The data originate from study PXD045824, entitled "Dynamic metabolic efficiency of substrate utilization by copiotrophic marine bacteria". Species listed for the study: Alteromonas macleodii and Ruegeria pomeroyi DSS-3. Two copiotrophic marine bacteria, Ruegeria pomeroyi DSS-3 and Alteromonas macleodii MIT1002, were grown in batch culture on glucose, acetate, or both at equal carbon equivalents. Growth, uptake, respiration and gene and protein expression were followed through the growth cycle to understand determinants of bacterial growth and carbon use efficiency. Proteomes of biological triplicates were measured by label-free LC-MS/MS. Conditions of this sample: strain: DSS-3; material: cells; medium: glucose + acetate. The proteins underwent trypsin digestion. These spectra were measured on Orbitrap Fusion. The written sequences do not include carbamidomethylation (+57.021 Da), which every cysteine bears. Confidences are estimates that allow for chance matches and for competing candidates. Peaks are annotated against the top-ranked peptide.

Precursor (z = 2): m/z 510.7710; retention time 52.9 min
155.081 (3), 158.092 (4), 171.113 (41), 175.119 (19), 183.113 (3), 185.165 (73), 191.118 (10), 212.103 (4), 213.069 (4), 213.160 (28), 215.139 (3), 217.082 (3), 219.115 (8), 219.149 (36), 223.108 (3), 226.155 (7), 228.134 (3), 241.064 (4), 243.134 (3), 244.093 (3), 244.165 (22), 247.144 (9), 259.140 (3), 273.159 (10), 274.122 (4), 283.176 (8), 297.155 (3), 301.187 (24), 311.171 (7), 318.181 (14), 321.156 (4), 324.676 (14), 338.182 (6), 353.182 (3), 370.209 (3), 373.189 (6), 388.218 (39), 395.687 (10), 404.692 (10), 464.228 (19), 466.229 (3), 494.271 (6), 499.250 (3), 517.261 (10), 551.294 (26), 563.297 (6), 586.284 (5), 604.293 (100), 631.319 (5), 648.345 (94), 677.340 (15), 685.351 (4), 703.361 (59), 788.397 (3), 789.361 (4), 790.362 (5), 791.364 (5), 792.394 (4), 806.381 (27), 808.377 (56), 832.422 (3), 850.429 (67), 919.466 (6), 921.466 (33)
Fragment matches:
- 244.165: y2
- 301.187: y3
- 388.218: y4
- 517.261: y5
- 604.293: y6
- 703.361: y7
- 850.429: y8
- 921.466: y9
- 171.113: b2
- 318.181: b3
- 226.155: y2-H2O
- 283.176: y3-H2O
- 370.209: y4-H2O
- 499.250: y5-H2O
- 586.284: y6-H2O
- 685.351: y7-H2O
- 832.422: y8-H2O
- 155.081: int(GP)
- 191.118: int(AF-CO)
- 217.082: int(SE)
- 219.115: int(AF)
- 219.149: int(FV-CO)
- 247.144: int(FV)
Assignment: VAFVSESGPK
Assignment confidence: 99%
Modifications: none | Formula: C46H73N11O15 | Calculated monoisotopic mass: 1019.5288 Da | Precursor mass error: -1.3 ppm | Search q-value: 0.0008
Likely also present: VLENVGMTR, 2+, precursor 509.77. Ions: y1 175.119, b2 213.160, y4 464.228, y5 563.297, y6 677.340, y7 806.381, y8 919.466